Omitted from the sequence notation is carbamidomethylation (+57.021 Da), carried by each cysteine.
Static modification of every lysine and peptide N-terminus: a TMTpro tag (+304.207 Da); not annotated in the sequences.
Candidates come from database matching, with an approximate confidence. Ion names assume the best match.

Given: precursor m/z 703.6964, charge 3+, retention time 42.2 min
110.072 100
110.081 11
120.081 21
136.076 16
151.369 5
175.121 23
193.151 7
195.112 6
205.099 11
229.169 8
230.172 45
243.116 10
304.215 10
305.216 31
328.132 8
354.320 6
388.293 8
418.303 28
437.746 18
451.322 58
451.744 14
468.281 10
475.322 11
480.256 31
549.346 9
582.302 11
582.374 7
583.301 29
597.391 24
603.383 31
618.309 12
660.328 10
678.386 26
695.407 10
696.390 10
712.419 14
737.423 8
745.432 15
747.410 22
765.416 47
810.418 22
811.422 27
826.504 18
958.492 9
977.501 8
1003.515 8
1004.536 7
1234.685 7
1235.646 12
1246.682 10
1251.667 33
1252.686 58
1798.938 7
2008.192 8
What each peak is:
mz,ion
451.322,y1
582.374,y2
745.432,y3
437.746,y4++
1003.515,y5
418.303,b1
549.346,b2
678.386,b3
765.416,b4
451.744,b5++
480.256,b6++
618.309,b8++
747.410,b4-H2O
737.423,a4
110.072,immonium H
120.081,immonium F
136.076,immonium Y
305.216,whole tag
Putative IDs:
* LMESHGFEEYMK (99%)
Mods: only the fixed ones
Elemental formula: C82[13C]14H147N17[15N]4O27S2
Calculated mass: 2108.0568 Da
Precursor error: +5.0 ppm
Matched intensity: 46%
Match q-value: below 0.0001
Protein match: Fatty acid-binding protein 5 (Fabp5, Q05816)
Organism: Mus musculus
Neutral mass: 2108.067 Da
Order not fixed by the main ion series: none

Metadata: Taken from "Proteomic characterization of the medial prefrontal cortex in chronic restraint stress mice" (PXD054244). The sample comes from Mus musculus. Experimental condition: material: medial prefrontal cortex. Proteins were proteolysed with trypsin. Instrument: Orbitrap Fusion Lumos.